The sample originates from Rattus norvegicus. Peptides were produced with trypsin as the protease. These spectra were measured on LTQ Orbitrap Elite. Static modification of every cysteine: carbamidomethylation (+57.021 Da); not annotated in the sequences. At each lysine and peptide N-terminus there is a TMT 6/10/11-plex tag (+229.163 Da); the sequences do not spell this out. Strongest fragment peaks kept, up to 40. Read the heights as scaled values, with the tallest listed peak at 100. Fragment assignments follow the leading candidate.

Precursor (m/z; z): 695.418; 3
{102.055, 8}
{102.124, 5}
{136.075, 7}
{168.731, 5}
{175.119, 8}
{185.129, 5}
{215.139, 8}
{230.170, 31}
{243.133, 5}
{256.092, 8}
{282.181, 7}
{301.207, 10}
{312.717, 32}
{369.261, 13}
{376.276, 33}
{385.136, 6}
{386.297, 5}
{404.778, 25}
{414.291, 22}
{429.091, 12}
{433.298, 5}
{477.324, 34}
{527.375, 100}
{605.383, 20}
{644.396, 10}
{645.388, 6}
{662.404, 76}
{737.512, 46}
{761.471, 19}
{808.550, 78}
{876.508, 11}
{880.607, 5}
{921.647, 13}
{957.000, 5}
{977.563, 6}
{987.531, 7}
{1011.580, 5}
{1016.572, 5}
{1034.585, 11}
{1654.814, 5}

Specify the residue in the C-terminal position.
Lysine (K).

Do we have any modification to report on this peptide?
No, there is none to report.

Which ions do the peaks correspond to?
ion	m/z
y1 +K	376.276
y2 +T	477.324
y3 +Q	605.383
y4 +G	662.404
y5 +V	761.471
b1 +A	301.207
b2 +L	414.291
b3 +L	527.375
b5 +PL	737.512
b6 +A	808.550
y4-H2O	644.396
a2	386.297
internal LA	185.129
internal LE-CO	215.139
internal LE	243.133
internal PLA	282.181
imm E	102.055
intact tag	230.170

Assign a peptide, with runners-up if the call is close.
ALLPLALEGTDVGQTK
Assignment confidence: high, 99%